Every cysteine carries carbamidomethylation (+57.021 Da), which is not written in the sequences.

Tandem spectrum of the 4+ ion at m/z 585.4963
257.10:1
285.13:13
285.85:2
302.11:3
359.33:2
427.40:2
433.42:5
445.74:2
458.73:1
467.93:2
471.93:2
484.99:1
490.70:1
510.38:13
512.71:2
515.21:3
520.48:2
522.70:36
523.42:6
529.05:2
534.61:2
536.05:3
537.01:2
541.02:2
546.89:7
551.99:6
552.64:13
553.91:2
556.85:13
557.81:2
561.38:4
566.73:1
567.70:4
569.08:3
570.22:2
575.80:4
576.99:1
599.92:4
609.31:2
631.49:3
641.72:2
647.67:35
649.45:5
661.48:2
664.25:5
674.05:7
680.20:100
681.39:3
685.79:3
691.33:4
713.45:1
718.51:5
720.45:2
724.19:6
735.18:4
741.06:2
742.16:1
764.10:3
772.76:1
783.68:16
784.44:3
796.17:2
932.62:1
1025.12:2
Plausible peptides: {"WDPDS(ph)DMDVDDDRKPIPSR": 0.99}
Modified residues: phosphorylation on S5; Molecular formula: C94H144N27O39PS; Calculated mass: 2337.9573 Da; Mass error: -0.5 ppm; Intensity explained: 40%; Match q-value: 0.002; Measured neutral mass: 2337.956 Da; Residues the ladder does not order: W1-D2, P3-D8, D10-R19
Assignments: y10 2+ (599.92), y11 2+ (649.45), y17 3+ (680.20), b2 (302.11), y5 2+ or b2-NH3 (285.13), y16 3+ or y17-H3PO4 3+ (647.67)

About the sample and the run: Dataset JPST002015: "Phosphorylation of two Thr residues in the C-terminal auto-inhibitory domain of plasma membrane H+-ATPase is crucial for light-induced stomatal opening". Organism: Arabidopsis thaliana. Experimental condition: material: guard cell protoplasts; extract: phosphopeptides (HAMMOC enrichment). Digested with trypsin. For these measurements the instrument was LTQ Orbitrap. The fragment scans are low resolution (about ±0.5 m/z).